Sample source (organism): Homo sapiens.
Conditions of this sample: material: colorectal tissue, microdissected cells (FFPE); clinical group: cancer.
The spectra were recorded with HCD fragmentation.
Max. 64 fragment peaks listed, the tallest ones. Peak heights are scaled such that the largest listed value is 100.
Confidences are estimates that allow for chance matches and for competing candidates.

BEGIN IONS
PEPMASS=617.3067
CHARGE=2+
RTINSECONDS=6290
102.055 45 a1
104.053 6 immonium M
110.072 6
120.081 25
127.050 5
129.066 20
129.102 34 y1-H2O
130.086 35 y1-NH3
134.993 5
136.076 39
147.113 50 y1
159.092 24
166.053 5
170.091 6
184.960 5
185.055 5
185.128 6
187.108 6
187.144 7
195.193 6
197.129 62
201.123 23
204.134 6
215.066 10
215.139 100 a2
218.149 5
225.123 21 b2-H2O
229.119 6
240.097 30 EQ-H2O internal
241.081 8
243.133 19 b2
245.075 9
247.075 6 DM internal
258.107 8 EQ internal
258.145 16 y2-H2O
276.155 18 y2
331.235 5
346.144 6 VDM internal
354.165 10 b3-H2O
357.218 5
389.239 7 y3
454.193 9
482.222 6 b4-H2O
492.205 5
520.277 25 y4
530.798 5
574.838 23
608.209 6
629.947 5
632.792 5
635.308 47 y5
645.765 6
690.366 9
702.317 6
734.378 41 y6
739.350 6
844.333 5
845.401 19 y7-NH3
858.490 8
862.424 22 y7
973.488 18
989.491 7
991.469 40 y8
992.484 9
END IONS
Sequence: EIEQVDMLEK
Assignment confidence: 0.99
Molecular formula: C52H88N12O20S; Neutral mass: 1232.599 Da; Residues the ladder does not order: E1-I2